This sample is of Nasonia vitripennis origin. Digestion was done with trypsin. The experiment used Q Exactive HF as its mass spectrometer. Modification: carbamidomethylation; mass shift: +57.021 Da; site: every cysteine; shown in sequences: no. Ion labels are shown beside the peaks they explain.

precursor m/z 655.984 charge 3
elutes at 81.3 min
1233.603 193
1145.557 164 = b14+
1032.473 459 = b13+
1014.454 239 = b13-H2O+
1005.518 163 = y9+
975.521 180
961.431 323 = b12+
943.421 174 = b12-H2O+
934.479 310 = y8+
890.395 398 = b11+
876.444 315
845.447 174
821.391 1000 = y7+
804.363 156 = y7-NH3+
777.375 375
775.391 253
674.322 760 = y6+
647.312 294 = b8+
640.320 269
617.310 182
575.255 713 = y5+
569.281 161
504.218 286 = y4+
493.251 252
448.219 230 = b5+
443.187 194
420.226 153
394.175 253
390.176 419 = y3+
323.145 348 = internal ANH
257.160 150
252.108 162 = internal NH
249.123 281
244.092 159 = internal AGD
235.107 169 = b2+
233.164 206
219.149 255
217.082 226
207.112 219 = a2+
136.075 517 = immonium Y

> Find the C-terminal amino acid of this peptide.
Tyrosine, Y.

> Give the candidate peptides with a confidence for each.
YAGGVAGAAGDAALFVANHAY
How sure: 99%

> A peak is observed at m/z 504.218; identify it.
The signal at m/z 504.218 is annotated y4+: the last 4 residues (NHAY), charge 1+.

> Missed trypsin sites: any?
The peptide contains none.

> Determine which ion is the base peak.
The signal at m/z 821.391 corresponds to y7+, namely the last 7 residues (FVANHAY), charge 1+.